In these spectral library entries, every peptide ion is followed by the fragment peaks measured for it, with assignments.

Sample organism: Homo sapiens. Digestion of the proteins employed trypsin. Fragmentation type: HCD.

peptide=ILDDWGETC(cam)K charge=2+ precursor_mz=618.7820
* [120.05] 10
* [120.08] 24
* [126.06] 9
* [136.08] 19
* [143.08] 9
* [147.11] 15 [y1]
* [157.06] 14
* [157.13] 13
* [159.09] 16 [immonium W]
* [161.08] 12
* [173.13] 27
* [175.12] 35
* [199.18] 100 [a2]
* [200.10] 20
* [201.12] 29 [int. LD-CO]
* [210.02] 24
* [227.18] 23 [b2]
* [229.12] 16 [int. LD]
* [252.14] 17
* [307.14] 19 [y2]
* [408.19] 31 [y3]
* [468.26] 20
* [485.28] 55
* [594.26] 38 [y5]
* [632.36] 17
* [689.37] 52
* [763.32] 16 [y6-NH3]
* [776.41] 72
* [780.33] 50
* [847.45] 61
* [895.36] 39 [y7]
* [918.47] 19
* [1010.39] 98 [y8]
* [1035.49] 26
* [1036.52] 15
* [1123.49] 42
Match probability: 99%

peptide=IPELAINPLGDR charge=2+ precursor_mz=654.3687
* [102.06] 8 [immonium E]
* [103.02] 10
* [107.05] 18
* [110.07] 17
* [115.02] 7
* [120.08] 15
* [129.10] 10
* [133.09] 14
* [134.99] 13
* [135.08] 14
* [136.08] 10
* [147.11] 7
* [160.04] 21
* [161.03] 6
* [163.11] 67
* [175.12] 38 [y1]
* [176.02] 18
* [178.05] 85
* [180.05] 6
* [183.15] 23 [a2]
* [193.00] 10
* [194.03] 6
* [199.11] 35 [int. PE-CO]
* [199.18] 6
* [210.03] 99
* [211.14] 17 [b2]
* [212.04] 8
* [227.10] 89 [int. PE]
* [243.13] 6 [int. EL]
* [260.04] 8
* [260.20] 7
* [262.06] 6
* [272.17] 6
* [340.19] 71 [b3]
* [347.17] 11 [y3]
* [383.23] 7
* [411.22] 39 [int. PELA]
* [425.28] 6 [a4]
* [426.00] 6
* [453.28] 7 [b4]
* [496.32] 15 [a5]
* [524.31] 16 [b5]
* [541.30] 5
* [557.31] 51 [y5]
* [597.83] 37 [y11(2+)]
* [615.41] 7
* [634.25] 5
* [671.35] 80 [y6]
* [706.35] 6
* [728.49] 8
* [780.34] 6
* [781.34] 7
* [784.43] 77 [y7]
* [825.48] 8
* [837.43] 5
* [851.37] 6
* [855.47] 100 [y8]
* [938.47] 11
* [944.56] 7
* [968.56] 87 [y9]
* [969.55] 23
* [1079.60] 6 [y10-H2O]
* [1097.60] 74 [y10]
* [1194.66] 29 [y11]
Match probability: 99%

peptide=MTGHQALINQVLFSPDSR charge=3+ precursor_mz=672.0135
* [101.07] 20 [immonium Q]
* [110.07] 21 [immonium H]
* [120.08] 28 [immonium F]
* [129.10] 12
* [130.06] 36
* [135.08] 8
* [136.08] 33
* [158.09] 7 [y1-NH3]
* [159.09] 28
* [163.11] 15
* [171.11] 11
* [175.12] 25 [y1]
* [178.05] 33
* [183.15] 13
* [210.03] 62
* [213.09] 8 [int. PD]
* [226.12] 7
* [228.14] 12 [int. IN]
* [243.11] 17 [int. NQ]
* [250.13] 40
* [260.09] 10
* [262.15] 68 [y2]
* [272.17] 42
* [297.24] 7
* [303.13] 8
* [356.19] 12
* [409.23] 20
* [416.14] 9
* [422.24] 10
* [474.23] 17 [y4]
* [483.75] 13 [b9(2+)]
* [484.74] 8
* [485.75] 10
* [495.23] 10
* [508.76] 8
* [524.26] 11
* [539.26] 8 [b10-NH3(2+)]
* [540.25] 9
* [547.30] 8
* [547.77] 29 [b10(2+)]
* [561.26] 31 [y5]
* [586.33] 8
* [587.33] 9
* [626.27] 16 [b6]
* [652.35] 8
* [654.35] 13
* [660.37] 12
* [663.31] 10
* [670.36] 22
* [686.37] 25 [y12-NH3(2+)]
* [706.34] 17
* [707.33] 9
* [708.33] 79 [y6]
* [739.36] 49 [b7]
* [775.40] 11
* [814.46] 11
* [821.42] 100 [y7]
* [852.44] 38 [b8]
* [920.48] 23 [y8]
* [934.44] 9
* [966.49] 14 [b9]
* [969.47] 14
* [970.49] 12
* [1094.54] 14 [b10]
Match probability: 99%

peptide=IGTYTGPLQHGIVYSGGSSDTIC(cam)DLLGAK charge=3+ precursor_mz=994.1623
* [103.04] 23
* [107.05] 9
* [120.08] 7
* [129.10] 13 [y1-H2O]
* [133.09] 18
* [135.08] 9
* [136.08] 25 [immonium Y]
* [163.10] 5
* [163.11] 100
* [171.11] 8 [b2]
* [175.12] 7
* [177.11] 5
* [178.05] 16
* [210.03] 11
* [237.12] 7
* [254.15] 5 [b3-H2O]
* [260.04] 5
* [272.16] 8 [b3]
* [275.17] 14 [y3]
* [292.13] 10
* [292.17] 19
* [388.26] 6 [y4]
* [391.20] 5
* [450.24] 5
* [490.27] 7
* [491.27] 8
* [501.34] 7 [y5]
* [533.29] 5 [int. PLQHG]
* [554.29] 5 [b11-H2O(2+)]
* [604.36] 5
* [616.36] 5 [y6]
* [776.40] 19 [y7]
* [780.33] 15
* [802.46] 7
* [804.43] 5
* [851.37] 21
* [852.39] 5
* [889.49] 7 [y8]
* [950.44] 16
* [990.54] 9 [y9]
* [1025.51] 5 [y20(2+)]
* [1105.56] 10 [y10]
* [1125.58] 8 [b11]
* [1157.60] 6
* [1192.59] 9 [y11]
* [1223.12] 5 [y24(2+)]
* [1223.61] 11 [y24(2+) isotope]
* [1224.64] 5
* [1238.66] 5 [b12]
* [1247.55] 22
* [1265.57] 50
* [1279.62] 5 [y12]
* [1304.66] 6
* [1336.64] 8 [y13]
* [1337.70] 9 [b13]
* [1356.18] 6
* [1393.66] 9 [y14]
* [1409.69] 5
* [1427.67] 79
* [1434.71] 5
* [1451.74] 5
* [1480.70] 14 [y15]
* [1643.76] 11 [y16]
* [1644.81] 7
Match probability: 99%

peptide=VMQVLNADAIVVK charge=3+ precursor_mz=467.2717
* [101.07] 27 [immonium Q]
* [103.34] 8
* [104.05] 15 [immonium M]
* [107.00] 7
* [107.05] 8
* [115.64] 7
* [120.08] 81
* [129.10] 19 [y1-H2O]
* [130.09] 16 [y1-NH3]
* [134.99] 8
* [135.08] 11
* [136.08] 9
* [141.07] 9
* [143.12] 33
* [147.11] 41 [y1]
* [155.12] 20
* [163.11] 100
* [168.55] 7
* [171.11] 12
* [171.15] 8
* [175.12] 11
* [177.10] 9
* [177.28] 7
* [178.05] 21
* [185.13] 9
* [187.14] 14
* [200.14] 12
* [203.12] 24 [a2]
* [210.03] 65
* [211.01] 15
* [213.16] 12
* [215.63] 13
* [222.02] 23
* [228.13] 20
* [231.12] 15 [b2]
* [246.18] 36 [y2]
* [255.98] 10
* [260.11] 23
* [270.04] 12
* [284.20] 9 [int. AIV]
* [300.16] 16 [int. DAI]
* [307.14] 14
* [308.68] 30
* [345.25] 41 [y3]
* [359.17] 86 [b3]
* [399.22] 9 [int. DAIV]
* [420.23] 15
* [429.07] 55
* [430.25] 9 [a4]
* [447.08] 51
* [458.24] 32 [b4]
* [458.33] 13 [y4]
* [459.24] 8
* [524.26] 56
* [529.37] 32 [y5]
* [616.35] 50
* [624.37] 8
* [644.40] 26 [y6]
* [645.39] 9
* [715.43] 13 [y7]
* [763.41] 9
* [829.49] 12
* [836.41] 10
* [1086.04] 10
Match probability: 99%

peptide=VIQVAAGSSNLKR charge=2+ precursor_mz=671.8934
* [101.07] 23 [immonium Q]
* [106.20] 5
* [110.07] 7
* [129.10] 12
* [140.14] 5
* [160.04] 6
* [175.12] 20 [y1]
* [178.05] 14
* [185.16] 31 [a2]
* [200.14] 12 [int. QV-CO]
* [210.03] 9
* [213.16] 16 [b2]
* [228.13] 11 [int. QV]
* [242.15] 12 [int. IQ]
* [251.15] 5
* [253.02] 9
* [253.48] 5
* [260.04] 11
* [299.17] 10 [int. QVA]
* [341.22] 60 [b3]
* [440.28] 10 [b4]
* [447.04] 5
* [452.26] 8 [y9(2+)]
* [511.32] 5 [b5]
* [556.81] 10 [y11-H2O(2+)]
* [557.31] 18 [y11-NH3(2+)]
* [565.82] 16 [y11(2+)]
* [603.68] 5
* [617.37] 5 [y5]
* [704.40] 8 [y6]
* [761.43] 50 [y7]
* [795.46] 5
* [831.42] 6
* [832.46] 53 [y8]
* [903.30] 5
* [903.50] 100 [y9]
* [1002.56] 48 [y10]
* [1130.62] 33 [y11]
Match probability: 99%